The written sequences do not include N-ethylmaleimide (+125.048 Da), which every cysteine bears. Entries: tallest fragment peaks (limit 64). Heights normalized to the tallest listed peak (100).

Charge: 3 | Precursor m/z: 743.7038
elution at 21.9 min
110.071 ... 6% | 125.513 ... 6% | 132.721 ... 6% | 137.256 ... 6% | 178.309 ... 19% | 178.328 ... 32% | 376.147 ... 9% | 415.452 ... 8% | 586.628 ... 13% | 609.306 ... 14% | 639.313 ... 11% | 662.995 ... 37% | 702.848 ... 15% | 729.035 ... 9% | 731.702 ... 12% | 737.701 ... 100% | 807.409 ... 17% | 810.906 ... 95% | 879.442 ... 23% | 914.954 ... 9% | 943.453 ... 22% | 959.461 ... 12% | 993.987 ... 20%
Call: ELTGAHPSRPSTSTPAPTEHR - 90%
Intensity explained: 76%
Cleavages seen: 8 of 20
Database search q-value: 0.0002
Residues the ladder does not order: E1-L2, P7-T14, P15-A16, P17-E19, H20-R21
Assigned peaks: imm H = 110.071 | b6+ = 609.306 | y5+ = 639.313 | y19+++ = 662.995 | b14-H2O++ = 702.848 | parent-H2O+++ = 737.701 | y7+ = 807.409 | y15++ = 810.906 | y16++ = 879.442 | y17++ = 914.954 | y18++ = 943.453 | b19++ = 959.461 | y19++ = 993.987

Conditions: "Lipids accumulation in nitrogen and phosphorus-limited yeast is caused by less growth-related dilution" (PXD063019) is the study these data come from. Species in the dataset: Yarrowia lipolytica and Rhodotorula toruloides. Conditions of this sample: strain: IFO0880; material: cells; method: label-free data-dependent acquisition, Orbitrap Fusion Lumos. Peptides were produced with trypsin as the protease. Peptides were fragmented with HCD.